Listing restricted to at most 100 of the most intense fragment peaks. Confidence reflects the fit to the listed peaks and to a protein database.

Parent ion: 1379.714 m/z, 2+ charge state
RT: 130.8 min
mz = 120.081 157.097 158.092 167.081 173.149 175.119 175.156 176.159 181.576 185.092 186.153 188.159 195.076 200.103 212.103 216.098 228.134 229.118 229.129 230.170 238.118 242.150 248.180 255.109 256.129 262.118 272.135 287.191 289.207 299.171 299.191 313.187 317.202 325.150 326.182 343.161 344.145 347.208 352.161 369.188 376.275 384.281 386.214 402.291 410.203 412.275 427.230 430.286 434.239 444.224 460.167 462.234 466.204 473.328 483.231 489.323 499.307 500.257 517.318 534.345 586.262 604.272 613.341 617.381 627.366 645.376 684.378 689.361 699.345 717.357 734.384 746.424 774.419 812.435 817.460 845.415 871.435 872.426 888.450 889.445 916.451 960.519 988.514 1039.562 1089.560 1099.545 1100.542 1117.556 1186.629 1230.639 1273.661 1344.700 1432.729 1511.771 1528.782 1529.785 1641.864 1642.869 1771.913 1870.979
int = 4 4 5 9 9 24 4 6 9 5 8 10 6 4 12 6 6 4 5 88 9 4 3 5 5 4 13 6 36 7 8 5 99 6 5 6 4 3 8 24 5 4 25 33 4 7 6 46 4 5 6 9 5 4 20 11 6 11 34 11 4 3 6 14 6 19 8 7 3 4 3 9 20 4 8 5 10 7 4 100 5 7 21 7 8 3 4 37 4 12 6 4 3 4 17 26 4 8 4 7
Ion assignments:
175.119	y1 +R
386.214	y3 +PN
500.257	y4 +N
613.341	y5 +L
684.378	y6 +A
812.435	y7 +Q
1039.562	y10 +GGL
1186.629	y11 +F
1273.661	y12 +S
1344.700	y13 +A
1528.782	y15 +PS
1641.864	y16 +L
317.202	b1 +[+229.1629]-S
430.286	b2 +I
517.318	b3 +S
645.376	b4 +Q
774.419	b5 +E
889.445	b6 +D
988.514	b7 +V
1117.556	b8 +E
1230.639	b9 +L
158.092	y1-NH3
272.135	y2-NH3
369.188	y3-NH3
483.231	y4-NH3
1511.771	y15-NH3
412.275	b2-H2O
499.307	b3-H2O
627.366	b4-H2O
871.435	b6-H2O
872.426	b6-NH3
1099.545	b8-H2O
289.207	a1
402.291	a2
489.323	a3
617.381	a4
746.424	a5
960.519	a7
1089.560	a8
157.097	internal PS-CO
167.081	internal PS-H2O
185.092	internal PS
200.103	internal QA
212.103	internal NP
216.098	internal SQ
228.134	internal LN
229.118	internal VE
238.118	internal PSA-H2O
242.150	internal LQ
256.129	internal PSA
262.118	internal FGG
299.171	internal GLQ
313.187	internal LQA
343.161	internal PSAS
344.145	internal EDV
427.230	internal QALN
460.167	internal SQED
120.081	imm F
230.170	tag ion
1100.542	b8-H2O M+1
1529.785	y15 M+1
1642.869	y16 M+1
Sequence: [+229.1629]-SISQEDVELPSASFGGLQALNPNR
Confidence: almost certain, 99%
Could also be: none
Chemical formula: C116[13C]4H193N32[15N]O41
Backbone bonds with an ion: 19 of 23
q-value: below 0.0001
Source protein: Protein FAM163B (Fam163b, Q8BUM6)
Protein's organism: Mus musculus
Precursor neutral mass: 2757.413 Da

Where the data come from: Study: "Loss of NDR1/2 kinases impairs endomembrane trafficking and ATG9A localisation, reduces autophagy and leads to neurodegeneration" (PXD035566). organism=Mus musculus. The sample: strain: C57BL/6J background; material: hippocampus; time: postnatal day 20; extract: total proteome (phospho-enrichment flow-through), high-pH reversed-phase fraction; tmt mix: 5 control and 5 Ndr1/2 double knockout hippocampi; fraction: high-pH fraction 4. Protease for the digest: trypsin. Acquisition details: instrument Orbitrap Eclipse, fragmentation HCD.